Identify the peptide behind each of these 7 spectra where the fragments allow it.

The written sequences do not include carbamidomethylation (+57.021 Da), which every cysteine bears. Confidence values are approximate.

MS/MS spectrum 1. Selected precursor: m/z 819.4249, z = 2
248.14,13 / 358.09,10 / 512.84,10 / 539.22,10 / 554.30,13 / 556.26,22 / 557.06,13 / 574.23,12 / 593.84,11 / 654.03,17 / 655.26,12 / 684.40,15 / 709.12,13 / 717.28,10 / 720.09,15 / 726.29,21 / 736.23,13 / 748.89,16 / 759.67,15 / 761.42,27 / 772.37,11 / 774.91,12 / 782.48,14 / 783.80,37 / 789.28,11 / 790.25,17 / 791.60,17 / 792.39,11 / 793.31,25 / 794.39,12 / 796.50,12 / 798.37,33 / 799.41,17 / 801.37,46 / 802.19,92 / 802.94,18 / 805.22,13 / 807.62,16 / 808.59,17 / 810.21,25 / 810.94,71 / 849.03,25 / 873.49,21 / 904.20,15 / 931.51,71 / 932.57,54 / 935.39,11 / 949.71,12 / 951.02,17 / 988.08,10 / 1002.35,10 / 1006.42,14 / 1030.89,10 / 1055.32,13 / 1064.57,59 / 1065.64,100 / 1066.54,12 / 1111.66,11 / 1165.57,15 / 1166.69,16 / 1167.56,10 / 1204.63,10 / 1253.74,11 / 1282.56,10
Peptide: VSGNDTPSTLISFATK (prob. 50%)
Matched peaks: 248.14 (y2 +TK), 1064.57 (y10), 1165.57 (y11 +T), 358.09 (b4), 574.23 (b6 +DT), 556.26 (b6-H2O)

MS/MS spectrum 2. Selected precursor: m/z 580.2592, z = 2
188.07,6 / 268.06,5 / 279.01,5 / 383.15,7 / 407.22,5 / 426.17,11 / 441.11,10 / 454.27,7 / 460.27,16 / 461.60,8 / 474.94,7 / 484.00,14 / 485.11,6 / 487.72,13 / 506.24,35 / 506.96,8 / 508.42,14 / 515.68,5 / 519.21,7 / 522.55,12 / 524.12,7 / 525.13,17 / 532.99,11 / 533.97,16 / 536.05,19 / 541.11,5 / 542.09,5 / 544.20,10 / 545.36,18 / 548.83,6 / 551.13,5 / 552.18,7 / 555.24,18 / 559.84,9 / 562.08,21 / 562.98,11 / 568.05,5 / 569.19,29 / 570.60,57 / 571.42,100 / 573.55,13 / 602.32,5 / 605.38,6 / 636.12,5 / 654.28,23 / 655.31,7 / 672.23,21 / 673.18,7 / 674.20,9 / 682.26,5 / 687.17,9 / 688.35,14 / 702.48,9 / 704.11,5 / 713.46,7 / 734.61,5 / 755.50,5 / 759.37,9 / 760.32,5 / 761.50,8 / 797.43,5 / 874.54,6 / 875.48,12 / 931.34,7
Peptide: DYM(ox)EVPYAR (prob. 65%)
Matched peaks: 506.24 (y4), 605.38 (y5 +V), 279.01 (b2 +DY), 426.17 (b3 +M(ox)), 555.24 (b4 +E), 654.28 (b5 +V), 636.12 (b5-H2O), 571.42 (precursor-H2O++), 655.31 (b5 M+1)

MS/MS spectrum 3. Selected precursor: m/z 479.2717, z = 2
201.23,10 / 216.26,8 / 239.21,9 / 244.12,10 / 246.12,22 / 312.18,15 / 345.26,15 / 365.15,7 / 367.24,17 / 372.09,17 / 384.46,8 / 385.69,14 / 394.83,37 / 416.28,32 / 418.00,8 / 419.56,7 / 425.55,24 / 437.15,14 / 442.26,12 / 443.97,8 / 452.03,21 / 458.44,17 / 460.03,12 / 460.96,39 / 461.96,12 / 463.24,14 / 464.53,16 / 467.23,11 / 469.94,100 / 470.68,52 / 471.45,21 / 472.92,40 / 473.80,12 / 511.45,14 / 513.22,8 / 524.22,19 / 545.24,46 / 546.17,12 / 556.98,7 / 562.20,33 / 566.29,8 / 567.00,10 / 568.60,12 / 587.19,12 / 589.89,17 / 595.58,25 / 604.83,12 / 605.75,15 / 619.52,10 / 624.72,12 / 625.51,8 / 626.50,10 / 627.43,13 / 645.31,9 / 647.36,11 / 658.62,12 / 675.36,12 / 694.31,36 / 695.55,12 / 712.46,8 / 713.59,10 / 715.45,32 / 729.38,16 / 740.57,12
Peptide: EVALEAVAR (prob. 90%)
Matched peaks: 246.12 (y2 +AR), 345.26 (y3 +V), 416.28 (y4 +A), 545.24 (y5 +E), 729.38 (y7 +AL), 365.15 (y7++), 524.22 (b5-H2O), 694.31 (b7-H2O), 469.94 (precursor-H2O++), 546.17 (y5 M+1)

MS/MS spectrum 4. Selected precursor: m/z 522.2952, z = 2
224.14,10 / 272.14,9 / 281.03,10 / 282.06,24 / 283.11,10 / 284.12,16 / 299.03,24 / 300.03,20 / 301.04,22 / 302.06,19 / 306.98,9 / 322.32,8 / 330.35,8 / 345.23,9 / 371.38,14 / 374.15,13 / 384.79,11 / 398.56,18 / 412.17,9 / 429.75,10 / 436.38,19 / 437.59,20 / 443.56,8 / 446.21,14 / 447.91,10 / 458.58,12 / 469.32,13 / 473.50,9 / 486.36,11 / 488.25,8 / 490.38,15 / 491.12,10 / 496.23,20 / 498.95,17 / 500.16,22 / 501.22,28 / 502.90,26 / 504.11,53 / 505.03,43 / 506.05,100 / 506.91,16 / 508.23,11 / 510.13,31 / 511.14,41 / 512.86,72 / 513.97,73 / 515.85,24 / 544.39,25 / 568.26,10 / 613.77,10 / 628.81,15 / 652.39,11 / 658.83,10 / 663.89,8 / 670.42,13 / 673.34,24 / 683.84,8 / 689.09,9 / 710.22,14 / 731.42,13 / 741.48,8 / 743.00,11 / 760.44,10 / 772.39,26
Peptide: TAVVEGLAQR (prob. 80%)
Matched peaks: 374.15 (y3 +AQR), 544.39 (y5 +GL), 673.34 (y6 +E), 772.39 (y7 +V), 272.14 (b3 +TAV), 371.38 (b4 +V), 500.16 (b5 +E), 670.42 (b7 +GL), 741.48 (b8 +A), 652.39 (b7-H2O), 512.86 (precursor-H2O++)

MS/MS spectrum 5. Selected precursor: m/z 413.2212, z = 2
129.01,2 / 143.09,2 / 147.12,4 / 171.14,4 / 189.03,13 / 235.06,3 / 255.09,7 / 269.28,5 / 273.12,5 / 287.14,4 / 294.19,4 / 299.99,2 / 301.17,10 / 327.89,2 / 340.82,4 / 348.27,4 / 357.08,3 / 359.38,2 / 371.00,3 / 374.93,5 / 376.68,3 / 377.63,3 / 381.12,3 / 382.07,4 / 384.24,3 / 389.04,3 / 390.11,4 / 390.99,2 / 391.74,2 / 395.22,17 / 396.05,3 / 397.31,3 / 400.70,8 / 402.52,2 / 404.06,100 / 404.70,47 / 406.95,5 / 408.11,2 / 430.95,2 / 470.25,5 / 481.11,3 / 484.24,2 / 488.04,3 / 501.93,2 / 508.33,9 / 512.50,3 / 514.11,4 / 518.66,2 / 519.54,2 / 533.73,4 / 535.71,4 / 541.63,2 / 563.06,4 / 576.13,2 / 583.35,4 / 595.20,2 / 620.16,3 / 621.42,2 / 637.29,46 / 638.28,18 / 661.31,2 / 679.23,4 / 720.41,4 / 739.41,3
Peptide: STETLFK (prob. 80%)
Matched peaks: 147.12 (y1 +K), 294.19 (y2 +F), 508.33 (y4 +TL), 637.29 (y5 +E), 189.03 (b2 +ST), 679.23 (b6), 129.01 (y1-H2O), 720.41 (y6-H2O), 171.14 (b2-H2O), 514.11 (b5-H2O), 661.31 (b6-H2O), 404.06 (precursor-H2O++), 638.28 (y5 M+1)

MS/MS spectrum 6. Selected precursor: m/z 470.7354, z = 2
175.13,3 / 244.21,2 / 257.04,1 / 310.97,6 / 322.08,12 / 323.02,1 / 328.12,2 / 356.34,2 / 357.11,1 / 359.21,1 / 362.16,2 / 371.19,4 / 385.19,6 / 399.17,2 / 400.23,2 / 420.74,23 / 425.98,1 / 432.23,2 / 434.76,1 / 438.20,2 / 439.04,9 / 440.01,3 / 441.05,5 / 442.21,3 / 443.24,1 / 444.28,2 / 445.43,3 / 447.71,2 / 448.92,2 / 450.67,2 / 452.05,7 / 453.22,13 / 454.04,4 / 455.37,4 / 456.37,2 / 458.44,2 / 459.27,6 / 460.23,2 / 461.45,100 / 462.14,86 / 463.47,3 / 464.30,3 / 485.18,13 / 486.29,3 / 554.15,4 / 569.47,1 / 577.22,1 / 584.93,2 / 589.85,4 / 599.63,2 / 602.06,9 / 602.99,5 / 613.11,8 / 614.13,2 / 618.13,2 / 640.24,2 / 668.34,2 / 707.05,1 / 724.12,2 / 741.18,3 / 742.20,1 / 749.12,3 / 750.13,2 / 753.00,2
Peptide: QAQQYFR (prob. 75%)
Matched peaks: 175.13 (y1 +R), 322.08 (y2 +F), 485.18 (y3 +Y), 613.11 (y4 +Q), 741.18 (y5 +Q), 328.12 (b3 +QAQ), 310.97 (b3-NH3), 438.20 (b4-H2O), 439.04 (b4-NH3), 602.06 (b5-NH3), 461.45 (precursor-H2O++), 440.01 (b4-NH3 M+1), 486.29 (y3 M+1), 602.99 (b5-NH3 M+1), 614.13 (y4 M+1), 742.20 (y5 M+1)

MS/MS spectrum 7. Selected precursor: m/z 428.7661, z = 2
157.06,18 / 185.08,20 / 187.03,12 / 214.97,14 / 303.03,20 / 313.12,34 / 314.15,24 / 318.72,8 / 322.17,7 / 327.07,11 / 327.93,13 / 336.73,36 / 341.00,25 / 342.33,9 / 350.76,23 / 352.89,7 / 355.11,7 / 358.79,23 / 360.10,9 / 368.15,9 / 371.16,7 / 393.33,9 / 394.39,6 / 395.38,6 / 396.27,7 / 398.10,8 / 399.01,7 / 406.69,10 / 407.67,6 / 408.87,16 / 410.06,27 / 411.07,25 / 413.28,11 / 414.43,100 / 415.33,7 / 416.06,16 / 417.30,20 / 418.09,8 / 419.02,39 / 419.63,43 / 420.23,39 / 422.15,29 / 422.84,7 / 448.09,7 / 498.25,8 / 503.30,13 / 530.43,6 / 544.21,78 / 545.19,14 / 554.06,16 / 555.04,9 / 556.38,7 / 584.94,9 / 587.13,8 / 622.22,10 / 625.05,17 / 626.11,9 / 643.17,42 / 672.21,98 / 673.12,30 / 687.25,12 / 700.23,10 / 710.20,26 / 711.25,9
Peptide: ALQIQGVK (prob. 60%)
Matched peaks: 303.03 (y3 +GVK), 544.21 (y5 +IQ), 672.21 (y6 +Q), 336.73 (y6++), 393.33 (y7++ +L), 185.08 (b2 +AL), 313.12 (b3 +Q), 554.06 (b5 +IQ), 710.20 (b7 +GV), 157.06 (a2), 398.10 (a4), 419.63 (precursor-H2O++), 545.19 (y5 M+1), 673.12 (y6 M+1), 711.25 (b7 M+1)

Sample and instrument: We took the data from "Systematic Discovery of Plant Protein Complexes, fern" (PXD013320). Source organism: Ceratopteris richardii. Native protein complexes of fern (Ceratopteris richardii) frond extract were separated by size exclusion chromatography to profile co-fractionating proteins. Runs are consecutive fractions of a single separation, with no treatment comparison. Digestion of the proteins employed trypsin. Mass spectrometer used: Orbitrap Fusion. Fragment masses are of low resolution, good to about 0.5 m/z.